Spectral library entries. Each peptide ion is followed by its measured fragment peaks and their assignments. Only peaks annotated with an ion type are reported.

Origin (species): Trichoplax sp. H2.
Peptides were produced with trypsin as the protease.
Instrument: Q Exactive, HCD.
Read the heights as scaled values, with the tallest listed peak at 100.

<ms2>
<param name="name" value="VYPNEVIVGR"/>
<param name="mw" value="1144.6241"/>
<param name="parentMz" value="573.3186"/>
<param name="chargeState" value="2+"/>
<mz>883.491 786.445 672.403 543.360 444.290 442.253 440.213 341.146 331.208 263.139 235.144 232.140 175.118 158.092 136.076 87.056 86.097 84.045</mz>
<height>6 4 2 4 5 8 1 1 3 1 8 1 9 1 10 1 100 3</height>
<ion>"y8+" "y7+" "y6+" "y5+" "y4+" "y8++" "internal-PNEV" "internal-PNE" "y3+" "b2+" "a2+" "y2+" "y1+" "y1-NH3+" "immonium Y" "immonium N" "immonium L/I" "immonium E-H2O"</ion>
</ms2>
Reliability: confident

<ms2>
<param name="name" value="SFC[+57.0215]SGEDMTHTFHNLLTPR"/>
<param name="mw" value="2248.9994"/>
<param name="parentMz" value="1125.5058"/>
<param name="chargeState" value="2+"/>
<mz>1978.834 1961.805 1877.779 1860.777 1855.870 1768.849 1764.701 1711.811 1651.619 1583.781 1582.774 1537.567 1467.747 1400.516 1382.499 1372.515 1336.706 1318.686 1253.443 1235.661 1235.449 1225.451 1217.647 1152.398 1116.995 1116.497 1098.599 1081.980 1081.579 1015.344 1008.950 1008.452 999.949 997.548 997.333 928.434 884.921 856.416 850.484 791.892 783.255 782.881 765.244 734.375 725.366 713.426 668.853 668.232 618.334 609.826 599.384 521.174 486.300 434.132 395.135 373.217 355.204 305.088 272.170 255.143 254.160 248.068 239.112 235.106 207.112 175.118 158.091</mz>
<height>3 6 9 3 7 4 6 4 6 12 12 11 23 12 8 2 31 2 16 44 3 2 5 17 97 49 50 4 4 4 28 18 8 41 4 14 7 3 47 10 12 2 5 20 3 39 2 4 7 3 26 4 25 6 15 62 2 4 100 15 2 7 2 11 19 28 4</height>
<ion>"b17+" "b17-NH3+" "b16+" "b16-NH3+" "y16+" "y15+" "b15+" "y14+" "b14+" "y13+ 13C" "y13+" "b13+" "y12+" "b12+" "b12-H2O+" "a12+" "y11+" "y11-H2O+" "b11+" "y10+" "b11-H2O+" "a11+" "y10-H2O+" "b10+" "precursor-NH3++" "precursor-H2O++" "y9+" "y18++" "y9-NH3+" "b9+" "y17++ 13C" "y17++" "y17-NH3++" "y8+" "b9-H2O+" "y16++" "y15++" "y14++" "y7+" "y13++" "b7+" "y13-H2O++" "b7-H2O+" "y12++" "y12-H2O++" "y6+" "y11++" "b6+" "y10++" "y10-NH3++" "y5+" "b5-H2O+" "y4+" "internal-C[+57.0215]SGE" "b3+" "y3+" "y3-H2O+" "internal-C[+57.0215]SG" "y2+" "y2-NH3+" "y2-H2O+" "internal-C[+57.0215]S" "internal-TH" "b2+" "a2+" "y1+" "y1-NH3+"</ion>
</ms2>
Reliability: confident